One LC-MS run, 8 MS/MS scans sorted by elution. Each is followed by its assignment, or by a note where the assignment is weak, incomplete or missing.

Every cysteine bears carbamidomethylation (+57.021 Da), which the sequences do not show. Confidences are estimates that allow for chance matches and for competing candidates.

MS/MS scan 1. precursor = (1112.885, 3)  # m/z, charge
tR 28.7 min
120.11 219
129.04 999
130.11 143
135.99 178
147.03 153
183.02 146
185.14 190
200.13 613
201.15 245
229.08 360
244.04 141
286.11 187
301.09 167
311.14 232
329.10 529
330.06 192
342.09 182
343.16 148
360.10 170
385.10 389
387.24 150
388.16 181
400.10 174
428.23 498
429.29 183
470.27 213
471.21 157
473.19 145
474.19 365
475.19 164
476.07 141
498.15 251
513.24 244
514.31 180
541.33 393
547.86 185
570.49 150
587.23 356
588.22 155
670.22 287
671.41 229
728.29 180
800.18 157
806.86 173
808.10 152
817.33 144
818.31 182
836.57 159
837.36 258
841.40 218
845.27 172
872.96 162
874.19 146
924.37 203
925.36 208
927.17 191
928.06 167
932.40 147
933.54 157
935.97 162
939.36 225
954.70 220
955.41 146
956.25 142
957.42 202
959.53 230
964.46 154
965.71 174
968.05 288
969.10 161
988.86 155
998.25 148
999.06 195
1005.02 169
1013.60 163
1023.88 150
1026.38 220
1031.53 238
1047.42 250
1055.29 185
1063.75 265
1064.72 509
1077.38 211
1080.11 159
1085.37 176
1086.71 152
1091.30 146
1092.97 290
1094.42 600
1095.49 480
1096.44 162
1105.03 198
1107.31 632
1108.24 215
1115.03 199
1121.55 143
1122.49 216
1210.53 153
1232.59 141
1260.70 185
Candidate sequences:
  AKEVIEFGGENIDFDKDGYN(deam)GLSHLINNVK (leaning)
  AKEVIEFGGEN(deam)IDFDKDGYNGLSHLINNVK (doubtful)
The doubt is over which residue is modified.
From protein: GEO08380p1 (RPA3, Q9VYW3); Neutral mass: 3335.633 Da
Marked peaks, taking the likeliest candidate: 120.11 -> imm(F), 129.04 -> y(1)-H2O, 135.99 -> imm(Y), 147.03 -> y(1), 183.02 -> b(2)-NH3, 200.13 -> b(2), 301.09 -> a(3), 311.14 -> b(3)-H2O, 329.10 -> b(3), 360.10 -> y(3), 428.23 -> b(4), 429.29 -> b(4) isotope, 474.19 -> y(4), 541.33 -> b(5), 587.23 -> y(5), 588.22 -> y(5) isotope, 670.22 -> b(6), 817.33 -> b(7), 837.36 -> y(7), 924.37 -> y(8), 954.70 -> b(17)++, 968.05 -> y(17)++, 1064.72 -> b(19)++, 1094.42 -> y(10), 1095.49 -> y(10) isotope, 1260.70 -> y(23)++

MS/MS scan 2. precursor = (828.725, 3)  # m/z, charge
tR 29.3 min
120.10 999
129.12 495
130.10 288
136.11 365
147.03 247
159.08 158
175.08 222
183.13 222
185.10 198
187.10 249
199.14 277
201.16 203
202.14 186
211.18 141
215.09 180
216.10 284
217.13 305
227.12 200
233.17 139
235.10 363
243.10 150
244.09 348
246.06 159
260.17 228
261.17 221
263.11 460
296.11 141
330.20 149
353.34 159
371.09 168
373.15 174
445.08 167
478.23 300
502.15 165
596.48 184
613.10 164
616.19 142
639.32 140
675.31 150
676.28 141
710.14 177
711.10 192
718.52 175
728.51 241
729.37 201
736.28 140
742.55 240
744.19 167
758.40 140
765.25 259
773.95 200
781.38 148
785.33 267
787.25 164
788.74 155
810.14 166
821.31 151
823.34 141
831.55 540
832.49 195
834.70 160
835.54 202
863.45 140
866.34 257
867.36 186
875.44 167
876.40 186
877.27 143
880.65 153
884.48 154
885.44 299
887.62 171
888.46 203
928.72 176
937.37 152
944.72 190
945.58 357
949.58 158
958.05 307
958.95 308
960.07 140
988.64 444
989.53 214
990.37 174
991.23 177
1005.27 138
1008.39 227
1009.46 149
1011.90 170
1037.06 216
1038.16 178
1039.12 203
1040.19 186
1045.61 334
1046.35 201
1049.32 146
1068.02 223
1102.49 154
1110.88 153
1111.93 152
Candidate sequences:
  FDMNSN(deam)IDQAETEIMNKEILK (tentative)
  FDMN(deam)SNIDQAETEIMNKEILK (doubtful)
  FDMNSNIDQAETEIMN(deam)KEILK (doubtful)
  FDMNSNIDQ(deam)AETEIMNKEILK (doubtful)
The doubt is over which residue is modified.
From protein: Uncharacterized protein, isoform D (Dmel\CG31974, M9PDQ9); Neutral mass: 2483.153 Da
Marked peaks, taking the likeliest candidate: 120.10 -> imm(F), 129.12 -> y(1)-H2O, 147.03 -> y(1), 235.10 -> a(2), 260.17 -> y(2), 263.11 -> b(2), 373.15 -> y(3), 502.15 -> y(4), 710.14 -> y(12)++ or b(6), 823.34 -> b(7), 831.55 -> y(14)++, 875.44 -> y(7), 945.58 -> y(16)++, 988.64 -> y(8), 989.53 -> y(8) isotope, 1046.35 -> y(18)++

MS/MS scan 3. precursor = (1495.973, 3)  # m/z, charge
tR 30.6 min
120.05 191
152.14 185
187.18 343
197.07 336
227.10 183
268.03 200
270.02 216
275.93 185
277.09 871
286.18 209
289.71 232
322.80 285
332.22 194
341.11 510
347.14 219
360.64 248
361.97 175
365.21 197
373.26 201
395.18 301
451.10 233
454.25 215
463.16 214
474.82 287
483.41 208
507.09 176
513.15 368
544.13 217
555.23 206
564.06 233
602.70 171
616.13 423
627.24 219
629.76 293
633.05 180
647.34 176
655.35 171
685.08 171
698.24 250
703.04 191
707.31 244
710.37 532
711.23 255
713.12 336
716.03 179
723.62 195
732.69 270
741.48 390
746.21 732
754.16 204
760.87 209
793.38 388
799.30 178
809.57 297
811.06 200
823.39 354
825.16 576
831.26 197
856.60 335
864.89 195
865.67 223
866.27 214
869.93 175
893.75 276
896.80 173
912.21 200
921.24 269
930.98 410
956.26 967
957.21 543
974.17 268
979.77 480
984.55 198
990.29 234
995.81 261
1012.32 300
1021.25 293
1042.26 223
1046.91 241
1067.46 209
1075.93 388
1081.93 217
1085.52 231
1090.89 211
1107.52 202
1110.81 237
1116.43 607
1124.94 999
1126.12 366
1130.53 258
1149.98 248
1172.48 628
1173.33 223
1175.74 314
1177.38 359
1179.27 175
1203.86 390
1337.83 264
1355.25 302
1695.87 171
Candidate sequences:
  ITAVSEPN(deam)RCEYYFEFETPAACDSEAFQSESENLHDEL (tentative)
  ITAVSEPNRCEYYFEFETPAACDSEAFQSESENLHDEL via the M+1 peak (doubtful)
A deamidated peptide is hard to tell from a heavier isotope of the unmodified one.
Neutral mass: 4484.897 Da
Marked peaks, taking the likeliest candidate: 120.05 -> imm(F), 187.18 -> a(2), 197.07 -> b(2)-H2O, 268.03 -> b(3)-H2O, 286.18 -> b(3), 454.25 -> b(5)-H2O, 513.15 -> y(4), 629.76 -> b(11)++, 698.24 -> b(7), 866.27 -> b(14)++, 930.98 -> b(15)++, 956.26 -> y(8), 957.21 -> y(8) isotope, 1067.46 -> y(9)-H2O or y(19)-H2O++, 1085.52 -> y(9), 1124.94 -> y(20)++, 1172.48 -> y(10), 1173.33 -> y(10) isotope, 1175.74 -> y(21)++, 1203.86 -> b(20)++

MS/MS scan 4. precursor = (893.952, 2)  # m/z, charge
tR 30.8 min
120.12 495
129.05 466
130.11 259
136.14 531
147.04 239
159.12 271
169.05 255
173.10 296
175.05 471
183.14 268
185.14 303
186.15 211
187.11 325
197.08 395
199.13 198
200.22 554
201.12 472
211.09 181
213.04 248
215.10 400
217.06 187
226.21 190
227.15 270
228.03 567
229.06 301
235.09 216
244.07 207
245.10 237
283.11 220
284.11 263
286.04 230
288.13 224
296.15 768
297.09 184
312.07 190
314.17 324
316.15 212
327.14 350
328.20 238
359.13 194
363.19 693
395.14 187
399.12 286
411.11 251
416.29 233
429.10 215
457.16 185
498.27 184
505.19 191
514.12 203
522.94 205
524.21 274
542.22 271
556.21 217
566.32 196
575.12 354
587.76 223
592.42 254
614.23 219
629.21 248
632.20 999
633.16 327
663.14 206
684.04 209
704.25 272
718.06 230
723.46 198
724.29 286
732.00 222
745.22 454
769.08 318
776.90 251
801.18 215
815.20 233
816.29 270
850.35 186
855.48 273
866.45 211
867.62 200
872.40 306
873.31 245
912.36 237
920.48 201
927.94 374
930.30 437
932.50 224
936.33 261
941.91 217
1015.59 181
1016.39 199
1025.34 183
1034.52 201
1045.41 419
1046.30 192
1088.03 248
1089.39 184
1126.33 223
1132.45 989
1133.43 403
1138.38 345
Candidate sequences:
  LTVLDLSDNALGPN(deam)GMR (confident)
Chemical formula: C75H127N21O27S; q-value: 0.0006; Neutral mass: 1785.889 Da
Marked peaks: 175.05 -> y(1), 187.11 -> a(2), 197.08 -> b(2)-H2O, 215.10 -> b(2), 288.13 -> y(2)-H2O, 296.15 -> b(3)-H2O, 314.17 -> b(3), 363.19 -> y(3), 524.21 -> b(5)-H2O, 542.22 -> b(5), 575.12 -> y(5), 614.23 -> y(6)-H2O, 632.20 -> y(6), 633.16 -> y(6) isotope, 724.29 -> b(7)-H2O, 745.22 -> y(7), 816.29 -> y(8), 930.30 -> y(9), 1045.41 -> y(10), 1046.30 -> y(10) isotope, 1132.45 -> y(11), 1133.43 -> y(11) isotope

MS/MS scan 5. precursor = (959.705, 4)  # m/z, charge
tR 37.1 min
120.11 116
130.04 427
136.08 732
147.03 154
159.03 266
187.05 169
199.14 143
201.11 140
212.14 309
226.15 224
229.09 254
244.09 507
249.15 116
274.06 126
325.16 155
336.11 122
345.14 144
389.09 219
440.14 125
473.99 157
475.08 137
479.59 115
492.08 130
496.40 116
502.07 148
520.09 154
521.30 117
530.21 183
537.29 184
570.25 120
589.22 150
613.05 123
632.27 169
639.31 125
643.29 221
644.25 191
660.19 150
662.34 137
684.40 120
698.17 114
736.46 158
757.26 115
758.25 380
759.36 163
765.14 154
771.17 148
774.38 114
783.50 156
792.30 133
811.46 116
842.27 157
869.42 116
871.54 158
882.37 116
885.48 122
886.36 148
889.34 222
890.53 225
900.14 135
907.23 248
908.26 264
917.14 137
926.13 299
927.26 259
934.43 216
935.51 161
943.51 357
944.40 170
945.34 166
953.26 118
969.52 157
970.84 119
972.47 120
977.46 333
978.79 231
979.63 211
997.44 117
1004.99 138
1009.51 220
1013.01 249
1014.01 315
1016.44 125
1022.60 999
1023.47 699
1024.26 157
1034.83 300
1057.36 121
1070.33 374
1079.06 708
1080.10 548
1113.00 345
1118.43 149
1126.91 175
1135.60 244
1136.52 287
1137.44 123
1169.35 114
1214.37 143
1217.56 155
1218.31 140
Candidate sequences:
  EGYGLSWNPNLN(deam)GYLLSASDDHTICLWDINATPK (leaning)
  EGYGLSWNPNLNGYLLSASDDHTICLWDINATPK via the M+1 peak (doubtful)
  EGYGLSWNPN(deam)LNGYLLSASDDHTICLWDINATPK (doubtful)
A deamidated peptide is hard to tell from a heavier isotope of the unmodified one.
From protein: Chromatin assembly factor 1 p55 subunit (Caf1-55, Q24572); Neutral mass: 3834.791 Da
Marked peaks, taking the likeliest candidate: 136.08 -> imm(Y), 147.03 -> y(1), 159.03 -> imm(W), 187.05 -> b(2), 244.09 -> y(2), 345.14 -> y(3), 502.07 -> b(5)-H2O, 520.09 -> b(5), 530.21 -> y(5), 589.22 -> b(6)-H2O, 643.29 -> y(6), 758.25 -> y(7), 759.36 -> y(7) isotope, 889.34 -> b(8)-H2O, 907.23 -> b(8), 943.51 -> y(16)++, 977.46 -> y(26)+++, 978.79 -> y(17)++, 1022.60 -> y(18)++, 1057.36 -> y(9), 1079.06 -> y(19)++, 1118.43 -> b(10), 1135.60 -> y(20)++, 1217.56 -> y(10)

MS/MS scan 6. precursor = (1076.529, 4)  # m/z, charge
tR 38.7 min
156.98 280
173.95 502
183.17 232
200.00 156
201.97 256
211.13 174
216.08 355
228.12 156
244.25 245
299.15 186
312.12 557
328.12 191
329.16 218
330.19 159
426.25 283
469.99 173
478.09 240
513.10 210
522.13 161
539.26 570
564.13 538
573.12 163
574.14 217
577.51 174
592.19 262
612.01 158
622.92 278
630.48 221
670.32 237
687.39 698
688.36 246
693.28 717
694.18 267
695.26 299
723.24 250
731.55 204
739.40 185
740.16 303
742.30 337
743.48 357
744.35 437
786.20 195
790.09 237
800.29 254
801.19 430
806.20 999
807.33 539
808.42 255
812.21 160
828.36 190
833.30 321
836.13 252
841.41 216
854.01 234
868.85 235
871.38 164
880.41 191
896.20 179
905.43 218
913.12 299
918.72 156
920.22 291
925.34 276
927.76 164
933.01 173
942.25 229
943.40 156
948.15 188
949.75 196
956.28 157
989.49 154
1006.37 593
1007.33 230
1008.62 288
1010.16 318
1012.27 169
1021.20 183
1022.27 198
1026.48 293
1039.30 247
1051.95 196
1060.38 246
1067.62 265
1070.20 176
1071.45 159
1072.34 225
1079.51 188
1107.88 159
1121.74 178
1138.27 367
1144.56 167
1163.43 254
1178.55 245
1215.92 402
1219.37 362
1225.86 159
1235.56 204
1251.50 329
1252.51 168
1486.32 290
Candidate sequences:
  NSPLTNIMMSELNELLPEDKGHNFLDLGTATVLENQM(ox)R via the M+2 peak (leaning)
  NSPLTNIMMSELN(deam)ELLPEDKGHNFLDLGTATVLENQM(ox)R via the M+1 peak (doubtful)
  NSPLTNIMMSELNELLPEDKGHN(deam)FLDLGTATVLENQM(ox)R via the M+1 peak (doubtful)
A deamidated peptide is hard to tell from a heavier isotope of the unmodified one.
From protein: Eukaryotic translation initiation factor 3 subunit H (eIF3h, Q9U9Q4); Neutral mass: 4302.087 Da (M+2 peak)
Marked peaks, taking the likeliest candidate: 156.98 -> y(1)-H2O, 173.95 -> a(2), 201.97 -> b(2), 299.15 -> b(3), 513.10 -> b(5), 539.26 -> y(9)++, 564.13 -> y(4), 693.28 -> y(5), 694.18 -> y(5) isotope, 740.16 -> b(7), 806.20 -> y(6), 807.33 -> y(6) isotope, 871.38 -> b(8), 905.43 -> y(7), 1006.37 -> y(8), 1007.33 -> y(8) isotope, 1060.38 -> y(9)-NH3, 1138.27 -> y(20)++, 1178.55 -> y(10), 1235.56 -> y(11), 1251.50 -> y(22)++

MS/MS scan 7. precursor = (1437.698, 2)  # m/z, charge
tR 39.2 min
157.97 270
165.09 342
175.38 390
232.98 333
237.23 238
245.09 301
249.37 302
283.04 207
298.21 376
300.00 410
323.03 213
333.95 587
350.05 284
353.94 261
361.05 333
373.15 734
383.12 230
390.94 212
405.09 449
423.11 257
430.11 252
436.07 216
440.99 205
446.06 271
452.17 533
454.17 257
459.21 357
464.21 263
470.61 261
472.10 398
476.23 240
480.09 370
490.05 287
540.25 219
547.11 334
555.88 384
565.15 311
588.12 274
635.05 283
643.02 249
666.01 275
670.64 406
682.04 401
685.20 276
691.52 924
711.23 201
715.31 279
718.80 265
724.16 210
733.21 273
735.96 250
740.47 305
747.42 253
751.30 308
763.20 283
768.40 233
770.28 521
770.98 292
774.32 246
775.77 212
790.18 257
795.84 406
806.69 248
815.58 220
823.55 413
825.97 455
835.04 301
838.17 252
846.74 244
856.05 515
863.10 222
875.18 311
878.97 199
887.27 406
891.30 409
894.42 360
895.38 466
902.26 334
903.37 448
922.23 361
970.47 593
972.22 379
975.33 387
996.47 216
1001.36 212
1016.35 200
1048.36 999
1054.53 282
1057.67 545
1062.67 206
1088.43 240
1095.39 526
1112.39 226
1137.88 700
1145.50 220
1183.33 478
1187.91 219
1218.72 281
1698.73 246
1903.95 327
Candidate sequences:
  TACEDGEWLNGLQAALELQN(deam)VATTLR (doubtful)
  TACEDGEWLNGLQAALELQ(deam)NVATTLR (doubtful)
  CTWLWQIENKLAIEMAMQRCHR (doubtful)
Neutral mass: 2873.381 Da
Marked peaks, taking the likeliest candidate: 490.05 -> y(4), 763.20 -> b(7), 903.37 -> y(8), 1016.35 -> y(9), 1145.50 -> y(10), 1698.73 -> y(16)

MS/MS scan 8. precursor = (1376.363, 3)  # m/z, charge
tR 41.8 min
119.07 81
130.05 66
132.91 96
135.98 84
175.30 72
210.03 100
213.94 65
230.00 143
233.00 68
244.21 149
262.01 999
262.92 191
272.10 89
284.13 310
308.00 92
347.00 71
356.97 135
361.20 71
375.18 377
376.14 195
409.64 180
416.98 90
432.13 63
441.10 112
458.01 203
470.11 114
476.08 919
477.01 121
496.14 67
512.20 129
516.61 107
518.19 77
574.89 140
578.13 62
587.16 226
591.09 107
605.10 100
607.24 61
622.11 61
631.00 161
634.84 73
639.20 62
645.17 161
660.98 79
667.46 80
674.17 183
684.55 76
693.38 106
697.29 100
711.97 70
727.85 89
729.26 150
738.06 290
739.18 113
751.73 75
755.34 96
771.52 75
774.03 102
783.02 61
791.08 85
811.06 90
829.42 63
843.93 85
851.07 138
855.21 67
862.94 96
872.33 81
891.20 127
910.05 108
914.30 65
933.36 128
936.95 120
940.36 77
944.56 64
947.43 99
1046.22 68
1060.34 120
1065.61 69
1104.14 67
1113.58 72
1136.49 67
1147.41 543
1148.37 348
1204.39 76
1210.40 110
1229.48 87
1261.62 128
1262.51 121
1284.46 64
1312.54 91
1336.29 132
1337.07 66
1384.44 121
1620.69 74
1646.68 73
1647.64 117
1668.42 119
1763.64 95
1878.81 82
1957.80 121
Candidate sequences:
  TCITENAVYQYLSPELDKLQLESGILPAQ(deam)IFDGFPR (tentative)
  TCITEN(deam)AVYQYLSPELDKLQLESGILPAQIFDGFPR (doubtful)
The doubt is over which residue is modified.
Neutral mass: 4126.067 Da
Marked peaks, taking the likeliest candidate: 135.98 -> imm(Y), 210.03 -> y(3)++, 262.01 -> b(2), 272.10 -> y(2), 347.00 -> a(3), 356.97 -> b(3)-H2O, 375.18 -> b(3), 458.01 -> b(4)-H2O or y(4)-H2O, 476.08 -> y(4) or b(4), 574.89 -> y(10)++, 587.16 -> b(5)-H2O, 591.09 -> y(5), 605.10 -> b(5), 738.06 -> y(6), 739.18 -> y(6) isotope, 851.07 -> y(7), 872.33 -> b(8)-NH3, 891.20 -> y(24)+++, 1065.61 -> y(19)++, 1261.62 -> y(11), 1262.51 -> y(11) isotope, 1336.29 -> y(24)++, 1647.64 -> y(15)

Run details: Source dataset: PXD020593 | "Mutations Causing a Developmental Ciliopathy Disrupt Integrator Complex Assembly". The study covers Drosophila melanogaster and Homo sapiens. Protein digestion was performed with trypsin. Data acquired on Orbitrap Fusion. Fragment m/z values are accurate only to about 0.5.